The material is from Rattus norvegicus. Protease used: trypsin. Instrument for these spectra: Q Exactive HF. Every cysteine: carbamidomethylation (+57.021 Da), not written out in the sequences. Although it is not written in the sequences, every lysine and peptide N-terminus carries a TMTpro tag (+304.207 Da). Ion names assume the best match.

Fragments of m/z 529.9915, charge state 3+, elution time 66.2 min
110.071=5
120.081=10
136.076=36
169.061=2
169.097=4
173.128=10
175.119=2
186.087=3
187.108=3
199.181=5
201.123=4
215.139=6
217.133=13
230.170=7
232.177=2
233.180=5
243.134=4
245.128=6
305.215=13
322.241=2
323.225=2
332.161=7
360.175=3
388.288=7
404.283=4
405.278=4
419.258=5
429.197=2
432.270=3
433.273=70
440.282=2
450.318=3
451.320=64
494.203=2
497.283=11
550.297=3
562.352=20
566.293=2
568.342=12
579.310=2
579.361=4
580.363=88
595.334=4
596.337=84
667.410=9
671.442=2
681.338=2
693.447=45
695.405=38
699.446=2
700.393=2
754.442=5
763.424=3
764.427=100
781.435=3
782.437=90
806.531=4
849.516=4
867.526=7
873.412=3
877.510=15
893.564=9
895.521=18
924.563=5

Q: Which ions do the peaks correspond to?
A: 451.320 -> y1, 580.363 -> y2, 693.447 -> y3, 806.531 -> y4, 893.564 -> y5, 433.273 -> b1, 596.337 -> b2, 695.405 -> b3, 782.437 -> b4, 895.521 -> b5, 562.352 -> y2-H2O, 579.310 -> b2-NH3, 764.427 -> b4-H2O, 877.510 -> b5-H2O, 405.278 -> a1, 568.342 -> a2, 667.410 -> a3, 754.442 -> a4, 867.526 -> a5, 169.097 -> int VS-H2O, 173.128 -> int SI-CO, 187.108 -> int VS, 201.123 -> int SI, 215.139 -> int IE-CO, 243.134 -> int IE, 136.076 -> imm Y, 305.215 -> cleaved tag

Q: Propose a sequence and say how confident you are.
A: QYVSIIEK [confident, 99%]

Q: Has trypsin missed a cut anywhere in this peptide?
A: There are none.